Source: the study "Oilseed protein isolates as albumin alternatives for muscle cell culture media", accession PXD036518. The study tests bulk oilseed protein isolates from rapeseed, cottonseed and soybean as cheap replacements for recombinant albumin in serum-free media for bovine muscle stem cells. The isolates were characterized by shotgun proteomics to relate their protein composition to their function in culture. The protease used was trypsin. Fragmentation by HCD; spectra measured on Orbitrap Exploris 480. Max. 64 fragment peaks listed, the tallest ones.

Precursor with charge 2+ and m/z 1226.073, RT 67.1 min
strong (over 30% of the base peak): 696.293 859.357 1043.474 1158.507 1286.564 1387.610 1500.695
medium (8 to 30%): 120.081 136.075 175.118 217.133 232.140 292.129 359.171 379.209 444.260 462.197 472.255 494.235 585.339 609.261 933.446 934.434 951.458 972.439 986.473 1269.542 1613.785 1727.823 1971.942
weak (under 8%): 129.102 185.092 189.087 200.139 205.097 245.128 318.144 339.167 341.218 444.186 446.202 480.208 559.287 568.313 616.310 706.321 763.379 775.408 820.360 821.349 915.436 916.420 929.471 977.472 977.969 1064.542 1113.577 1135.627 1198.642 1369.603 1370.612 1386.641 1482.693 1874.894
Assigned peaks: 175.118 y1 +R, 232.140 y2 +G, 379.209 y3 +F, 494.235 y4 +N[Deamidated], 609.261 y5 +N[Deamidated], 696.293 y6 +S, 859.357 y7 +Y, 972.439 y8 +I, 1043.474 y9 +A, 1158.507 y10 +D, 1286.564 y11 +Q, 1387.610 y12 +T, 1500.695 y13 +L, 1613.785 y14 +L, 1727.823 y15 +N, 1874.894 y16 +F, 1971.942 y17 +P, 986.473 y17++, 189.087 b2 +ST, 480.208 b5 +FGS, 951.458 b9, 1064.542 b10 +L, 1269.542 y11-NH3, 1369.603 y12-H2O, 1482.693 y13-H2O, 977.472 y17-H2O++, 977.969 y17-NH3++, 318.144 b3-H2O, 462.197 b5-H2O, 706.321 b7-H2O, 820.360 b8-H2O, 821.349 b8-NH3, 933.446 b9-H2O, 934.434 b9-NH3, 185.092 internal-SP, 205.097 internal-FG, 217.133 internal-PF-CO, 245.128 internal-PF, 292.129 internal-FGS, 341.218 internal-NLL, 359.171 internal-PFN, 446.202 internal-SPFN, 472.255 internal-PFNL, 585.339 internal-PFNLL, 120.081 Imm-F, 136.075 Imm-Y, 1370.612 y12-H2O isotope
Rank 1: STFGSPFNLLTQDAIYSN[Deamidated]N[Deamidated]FGR 99%
Modifications: deamidation on N18 and deamidation on N19 | Molecular formula: C110H159N27O37 | Calculated monoisotopic mass: 2450.1390 Da | Explained intensity: 89% | Bond coverage: 18 of 21 | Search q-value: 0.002 | Protein: Cupin type-1 domain-containing protein (HID58_002836, A0ABQ8ENE9) | Protein's organism: Brassica napus